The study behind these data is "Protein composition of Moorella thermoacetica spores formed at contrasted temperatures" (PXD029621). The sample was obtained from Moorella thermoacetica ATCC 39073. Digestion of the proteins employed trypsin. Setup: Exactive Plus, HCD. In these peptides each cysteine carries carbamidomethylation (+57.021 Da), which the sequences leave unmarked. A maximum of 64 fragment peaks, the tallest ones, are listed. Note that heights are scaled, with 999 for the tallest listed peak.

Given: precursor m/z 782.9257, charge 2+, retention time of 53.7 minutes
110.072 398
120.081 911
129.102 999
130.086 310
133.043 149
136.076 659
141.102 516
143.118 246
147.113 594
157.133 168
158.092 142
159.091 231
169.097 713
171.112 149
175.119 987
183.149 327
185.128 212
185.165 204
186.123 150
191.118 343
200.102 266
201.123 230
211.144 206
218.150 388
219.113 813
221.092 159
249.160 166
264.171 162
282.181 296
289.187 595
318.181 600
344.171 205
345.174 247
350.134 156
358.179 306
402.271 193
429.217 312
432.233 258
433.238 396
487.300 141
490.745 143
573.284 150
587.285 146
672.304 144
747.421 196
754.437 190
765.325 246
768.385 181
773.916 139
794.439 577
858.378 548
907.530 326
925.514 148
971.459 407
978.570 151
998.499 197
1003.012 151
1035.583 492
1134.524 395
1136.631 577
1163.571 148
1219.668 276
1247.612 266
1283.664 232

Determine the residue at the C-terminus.
Lysine [K].

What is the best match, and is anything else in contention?
#1 APIM[Oxidation]TGALGSTFIAAK (very high)

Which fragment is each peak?
129.102: y1-H2O, 120.081: imm F, 169.097: b2, 289.187: y3, 147.113: y1, 794.439: y8, 1136.631: y12, 141.102: a2, 1035.583: y11, 218.150: y2, 907.530: y9, 429.217: b4, 130.086: y1-NH3, 358.179: internal-PIM[Oxidation], 282.181: b3, 1219.668: y13-CH4SO, 1283.664: y13, 201.123: y2-NH3, 998.499: b11-H2O, 402.271: y4, 264.171: b3-H2O, 978.570: y10, 1163.571: b12, 587.285: b6, 773.916: p-H2O++

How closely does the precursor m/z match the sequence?
By calculation the m/z is 782.9238, which means an error of +2.4 ppm.

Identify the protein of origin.
Glutamate synthase (NADPH) GltB2 subunit (Moth_1179, Q2RJ96), residues 118 to 133 (shared; other genes: 2).

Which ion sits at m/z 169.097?
m/z 169.097, ion b2, the first 2 residues (AP), charge 1+.

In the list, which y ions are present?
y1, y2, y3, y4, y8, y9, y10, y11, y12 and y13.